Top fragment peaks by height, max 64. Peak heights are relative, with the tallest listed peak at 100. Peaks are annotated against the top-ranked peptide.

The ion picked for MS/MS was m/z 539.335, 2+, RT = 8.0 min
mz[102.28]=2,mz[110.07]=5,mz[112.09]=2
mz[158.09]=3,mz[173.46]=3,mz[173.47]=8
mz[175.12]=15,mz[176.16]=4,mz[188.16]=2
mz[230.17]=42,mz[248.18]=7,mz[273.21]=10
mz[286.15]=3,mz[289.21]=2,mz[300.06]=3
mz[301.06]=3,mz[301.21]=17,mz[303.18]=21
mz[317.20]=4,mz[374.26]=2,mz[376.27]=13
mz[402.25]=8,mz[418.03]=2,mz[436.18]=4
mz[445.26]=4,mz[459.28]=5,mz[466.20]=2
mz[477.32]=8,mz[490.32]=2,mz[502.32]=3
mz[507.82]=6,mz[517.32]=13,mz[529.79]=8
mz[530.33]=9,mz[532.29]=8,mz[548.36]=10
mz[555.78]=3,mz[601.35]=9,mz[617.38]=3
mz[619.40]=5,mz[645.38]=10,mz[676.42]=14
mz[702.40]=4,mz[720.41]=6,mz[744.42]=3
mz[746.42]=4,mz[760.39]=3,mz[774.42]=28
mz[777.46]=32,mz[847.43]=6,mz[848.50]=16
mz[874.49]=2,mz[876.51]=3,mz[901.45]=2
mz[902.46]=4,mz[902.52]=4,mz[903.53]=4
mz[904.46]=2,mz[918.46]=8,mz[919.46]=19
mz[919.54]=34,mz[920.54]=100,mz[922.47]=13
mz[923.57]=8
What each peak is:
  376.27 y1+ +K(tmt)
  477.32 y2+ +T
  548.36 y3+ +A
  619.40 y4+ +A
  676.42 y5+ +G
  777.46 y6+ +T
  301.21 b1+ +(tmt)-A
  402.25 b2+ +T
  459.28 b3+ +G
  601.35 b5+ +AA
  702.40 b6+ +T
  273.21 a1+
  374.26 a2+
  530.33 precursor-H2O++
  230.17 tag ion
Likeliest peptide: (tmt)-ATGAATK(tmt)
Posterior probability: 99%
Formula: C41[13C]8H86N10[15N]2O14
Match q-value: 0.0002
Source protein: Glucanase (CTHT_0045780, G0S9G3)
Residues: 331-337
Precursor neutral mass: 1076.655 Da
Order taken from the database: none

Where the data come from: Origin (species): Thermochaetoides thermophila. The sample: strain: CGMCC 3.17990; material: mycelium; medium: CCM medium; time: 3 days growth; temperature: 30, 50 and 55 °C mixed in one TMT set; fraction: 9. The protease here was trypsin. Setup: Q Exactive Plus, HCD.